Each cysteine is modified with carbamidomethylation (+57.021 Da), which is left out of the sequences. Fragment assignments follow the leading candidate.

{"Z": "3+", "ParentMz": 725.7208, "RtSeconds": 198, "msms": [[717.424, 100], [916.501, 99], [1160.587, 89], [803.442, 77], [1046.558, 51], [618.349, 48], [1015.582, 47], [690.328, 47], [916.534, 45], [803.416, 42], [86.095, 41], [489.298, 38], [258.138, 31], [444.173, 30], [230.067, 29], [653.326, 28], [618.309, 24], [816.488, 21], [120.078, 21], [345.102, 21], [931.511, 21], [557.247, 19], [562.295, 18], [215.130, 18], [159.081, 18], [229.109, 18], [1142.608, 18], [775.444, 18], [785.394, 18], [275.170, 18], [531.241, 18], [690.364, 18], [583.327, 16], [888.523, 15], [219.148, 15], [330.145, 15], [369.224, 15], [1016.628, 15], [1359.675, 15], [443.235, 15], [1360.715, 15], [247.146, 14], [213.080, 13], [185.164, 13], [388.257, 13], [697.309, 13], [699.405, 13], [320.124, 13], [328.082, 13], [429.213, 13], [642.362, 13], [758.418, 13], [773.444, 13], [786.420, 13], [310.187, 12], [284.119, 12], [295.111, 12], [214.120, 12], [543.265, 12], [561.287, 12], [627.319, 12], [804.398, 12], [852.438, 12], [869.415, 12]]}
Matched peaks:
86.10 → immonium L/I
120.08 → immonium F
214.12 → internal-VN
258.14 → y2-NH3
275.17 → y2
284.12 → b3-NH3
320.12 → internal-GDF
345.10 → internal-NDD
388.26 → y3
444.17 → internal-VNDD
489.30 → y4
561.29 → b5
618.35 → y5
690.36 → b6
699.41 → y6-H2O
717.42 → y6
775.44 → a7
785.39 → b7-H2O
786.42 → b7-NH3
803.44 → b7
816.49 → y7
888.52 → a8
916.50 → b8
931.51 → y8
1015.58 → b9
1046.56 → y9
1142.61 → y10-H2O
1160.59 → y10
1359.68 → b12
Best match: KGDFLELLVNDDVVETIQK
Match probability: 0.99
Mods: none | Calculated monoisotopic mass: 2174.1471 Da | Error: -3.0 ppm | Matched intensity: 60% | Backbone bonds with an ion: 13 of 18 | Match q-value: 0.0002 | Order taken from the database: K1-L5, Q18-K19

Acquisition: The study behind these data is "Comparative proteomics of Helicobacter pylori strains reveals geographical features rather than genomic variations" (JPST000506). Recorded for this sample: organism: Helicobacter pylori. The digest was prepared with trypsin.